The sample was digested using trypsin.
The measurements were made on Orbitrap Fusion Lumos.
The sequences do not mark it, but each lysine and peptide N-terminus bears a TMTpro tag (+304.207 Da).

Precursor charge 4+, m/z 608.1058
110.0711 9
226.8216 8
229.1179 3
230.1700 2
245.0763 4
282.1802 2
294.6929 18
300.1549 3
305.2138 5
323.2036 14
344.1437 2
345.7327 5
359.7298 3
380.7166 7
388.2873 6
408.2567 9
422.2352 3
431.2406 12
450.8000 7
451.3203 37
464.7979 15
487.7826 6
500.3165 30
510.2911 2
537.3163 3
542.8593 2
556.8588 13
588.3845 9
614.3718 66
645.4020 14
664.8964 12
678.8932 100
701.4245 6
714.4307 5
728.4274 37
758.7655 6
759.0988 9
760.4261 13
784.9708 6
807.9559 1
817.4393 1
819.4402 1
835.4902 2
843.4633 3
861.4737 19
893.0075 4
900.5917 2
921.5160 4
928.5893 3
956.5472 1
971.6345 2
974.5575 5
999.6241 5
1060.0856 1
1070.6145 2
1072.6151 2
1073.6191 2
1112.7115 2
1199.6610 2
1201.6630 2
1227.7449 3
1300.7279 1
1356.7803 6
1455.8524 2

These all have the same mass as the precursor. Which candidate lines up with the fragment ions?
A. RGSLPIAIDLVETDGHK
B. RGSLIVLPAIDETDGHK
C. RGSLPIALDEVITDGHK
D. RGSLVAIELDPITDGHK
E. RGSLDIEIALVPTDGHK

Answer: C, RGSLPIALDEVITDGHK. A count of matched b and y ions gives 25 for A, 15 for B, 33 for C, 19 for D and 15 for E.

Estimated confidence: 0.99
Fragment matches:
mz,ion
451.32,y1
588.38,y2
294.69,y2 2+
645.40,y3
323.20,y3 2+
760.43,y4
380.72,y4 2+
861.47,y5
431.24,y5 2+
974.56,y6
487.78,y6 2+
1073.62,y7
537.32,y7 2+
807.96,y12 2+
956.55,y15 2+
359.73,b4 2+
408.26,b5 2+
928.59,b6
464.80,b6 2+
999.62,b7
500.32,b7 2+
1112.71,b8
556.86,b8 2+
1227.74,b9
614.37,b9 2+
1356.78,b10
678.89,b10 2+
1455.85,b11
728.43,b11 2+
784.97,b12 2+
835.49,b13 2+
893.01,b14 2+
921.52,b15 2+
843.46,y5-H2O
422.24,y5-H2O 2+
701.42,b4-NH3
900.59,a6
971.63,a7
229.12,LD internal
245.08,DE internal
282.18,PIA internal
300.15,ALD internal
344.14,DEV internal
510.29,PIALD internal
110.07,Imm-H
305.21,tag ion